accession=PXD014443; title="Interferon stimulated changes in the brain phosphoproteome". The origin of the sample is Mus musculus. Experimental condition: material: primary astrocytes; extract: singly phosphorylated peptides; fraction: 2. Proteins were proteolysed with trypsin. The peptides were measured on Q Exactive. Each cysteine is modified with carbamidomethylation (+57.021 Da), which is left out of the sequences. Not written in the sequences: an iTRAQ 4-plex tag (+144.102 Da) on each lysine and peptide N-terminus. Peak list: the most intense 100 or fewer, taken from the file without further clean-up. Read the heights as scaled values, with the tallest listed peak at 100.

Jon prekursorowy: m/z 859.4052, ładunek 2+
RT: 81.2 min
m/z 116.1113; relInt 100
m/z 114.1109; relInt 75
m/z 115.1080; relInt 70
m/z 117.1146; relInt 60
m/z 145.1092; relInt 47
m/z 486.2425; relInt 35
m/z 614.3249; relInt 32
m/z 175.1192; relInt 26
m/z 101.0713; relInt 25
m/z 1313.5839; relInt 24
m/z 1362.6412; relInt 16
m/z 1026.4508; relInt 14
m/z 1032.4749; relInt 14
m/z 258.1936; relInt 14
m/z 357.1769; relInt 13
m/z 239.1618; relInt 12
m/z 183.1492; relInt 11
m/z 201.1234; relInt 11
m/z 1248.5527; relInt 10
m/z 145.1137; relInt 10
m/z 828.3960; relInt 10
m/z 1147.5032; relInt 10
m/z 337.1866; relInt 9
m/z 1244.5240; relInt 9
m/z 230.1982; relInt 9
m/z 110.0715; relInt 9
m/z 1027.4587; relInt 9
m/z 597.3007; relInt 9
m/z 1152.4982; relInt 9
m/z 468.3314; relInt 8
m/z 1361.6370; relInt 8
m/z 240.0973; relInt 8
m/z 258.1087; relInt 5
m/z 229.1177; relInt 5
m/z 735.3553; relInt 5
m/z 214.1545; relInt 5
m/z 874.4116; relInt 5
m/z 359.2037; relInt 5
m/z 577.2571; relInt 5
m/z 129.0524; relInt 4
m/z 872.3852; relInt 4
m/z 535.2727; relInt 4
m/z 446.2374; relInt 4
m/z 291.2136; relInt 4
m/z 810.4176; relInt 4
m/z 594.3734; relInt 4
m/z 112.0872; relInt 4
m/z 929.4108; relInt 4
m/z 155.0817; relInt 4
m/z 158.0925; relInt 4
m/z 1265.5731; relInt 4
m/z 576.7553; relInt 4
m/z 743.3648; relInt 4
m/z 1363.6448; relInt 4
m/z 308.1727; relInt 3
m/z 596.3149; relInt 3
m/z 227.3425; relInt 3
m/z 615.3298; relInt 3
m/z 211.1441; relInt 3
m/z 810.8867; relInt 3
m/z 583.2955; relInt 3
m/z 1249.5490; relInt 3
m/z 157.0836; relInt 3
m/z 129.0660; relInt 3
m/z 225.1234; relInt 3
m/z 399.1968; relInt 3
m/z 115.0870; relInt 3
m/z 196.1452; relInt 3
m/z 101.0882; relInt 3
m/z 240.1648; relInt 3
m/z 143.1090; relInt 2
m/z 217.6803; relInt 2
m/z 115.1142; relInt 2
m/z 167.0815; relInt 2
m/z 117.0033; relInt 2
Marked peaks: [(175.1192, "y1"), (486.2425, "y4"), (872.3852, "y8"), (929.4108, "y9"), (258.1936, "b1"), (468.3314, "b3"), (158.0925, "y1-NH3"), (1152.4982, "y12-H3PO4"), (576.7553, "y12-H3PO4²⁺"), (1362.6412, "y14-H3PO4"), (594.3734, "b5-H3PO4"), (230.1982, "a1"), (810.4176, "prec-H3PO4²⁺"), (110.0715, "immonium H"), (112.0872, "immonium R-NH3"), (145.1092, "intact tag"), (114.1109, "reporter ion"), (115.1080, "reporter ion"), (115.1142, "reporter ion"), (116.1113, "reporter ion"), (117.1146, "reporter ion"), (577.2571, "y12-H3PO4²⁺ isotope"), (1363.6448, "y14-H3PO4 isotope")]
Peptide: LPLGS(+79.97)PGPSSDHSSR
Confidence: confident, 99%
PTMs: phosphorylation on S5; Elemental formula: C66[13C]3H113N21[15N]O27P; Cleavages seen: 6 of 14; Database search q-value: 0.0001